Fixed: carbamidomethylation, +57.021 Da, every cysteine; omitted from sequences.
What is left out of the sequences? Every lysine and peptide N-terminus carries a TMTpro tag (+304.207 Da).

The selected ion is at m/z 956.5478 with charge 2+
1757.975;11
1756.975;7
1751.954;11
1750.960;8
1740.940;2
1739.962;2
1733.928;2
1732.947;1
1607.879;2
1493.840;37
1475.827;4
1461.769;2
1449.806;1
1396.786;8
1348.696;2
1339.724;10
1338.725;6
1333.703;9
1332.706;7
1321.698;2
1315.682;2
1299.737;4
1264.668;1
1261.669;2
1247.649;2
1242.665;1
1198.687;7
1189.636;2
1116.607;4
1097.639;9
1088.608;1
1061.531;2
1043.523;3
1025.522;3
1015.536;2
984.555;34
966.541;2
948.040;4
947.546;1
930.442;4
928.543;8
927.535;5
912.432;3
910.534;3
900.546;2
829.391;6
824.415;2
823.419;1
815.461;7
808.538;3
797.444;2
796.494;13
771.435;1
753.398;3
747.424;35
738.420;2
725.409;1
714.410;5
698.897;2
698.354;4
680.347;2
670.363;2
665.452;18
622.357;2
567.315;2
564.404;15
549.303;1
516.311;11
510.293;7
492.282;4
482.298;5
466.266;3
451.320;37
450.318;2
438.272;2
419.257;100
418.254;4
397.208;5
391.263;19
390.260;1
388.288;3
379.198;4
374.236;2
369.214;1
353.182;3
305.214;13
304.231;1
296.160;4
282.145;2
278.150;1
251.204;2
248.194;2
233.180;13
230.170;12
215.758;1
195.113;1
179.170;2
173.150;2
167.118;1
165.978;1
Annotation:
451.320 → y1 +K
564.404 → y2 +L
665.452 → y3 +T
796.494 → y4 +M
927.535 → y5 +M
984.555 → y6 +G
1097.639 → y7 +I
1198.687 → y8 +T
1299.737 → y9 +T
1396.786 → y10 +P
698.897 → y10²⁺
1493.840 → y11 +P
747.424 → y11²⁺
419.257 → b1 +N
516.311 → b2 +P
714.410 → b4 +PT
815.461 → b5 +T
928.543 → b6 +I
1116.607 → b8 +GM
1247.649 → b9 +M
1348.696 → b10 +T
1461.769 → b11 +L
966.541 → y6-H2O
1475.827 → y11-H2O
738.420 → y11-H2O²⁺
797.444 → b5-H2O
910.534 → b6-H2O
391.263 → a1
900.546 → a6
1088.608 → a8
947.546 → parent-H2O²⁺
948.040 → parent-NH3²⁺
167.118 → internal-PP-CO
195.113 → internal-PP
278.150 → internal-PPT-H2O
296.160 → internal-PPT
397.208 → internal-PPTT
510.293 → internal-PPTTI
567.315 → internal-PPTTIG
305.214 → whole tag
Suggested sequence: NPPTTIGMMTLK
Match confidence: 0.99
Molecular formula: C72[13C]14H148N16[15N]4O23S2
Theoretical neutral mass: 1911.0819 Da
Intensity explained: 68%
Bond coverage: 11 of 11
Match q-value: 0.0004
Source protein: Telomeric repeat-binding factor 2 (TERF2, Q15554)
Species: Homo sapiens
Neutral mass: 1911.081 Da

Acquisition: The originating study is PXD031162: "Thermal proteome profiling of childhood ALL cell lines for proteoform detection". The sample was sourced from Homo sapiens. The digesting enzyme was trypsin. Recorded with HCD fragmentation (instrument: Q Exactive HF).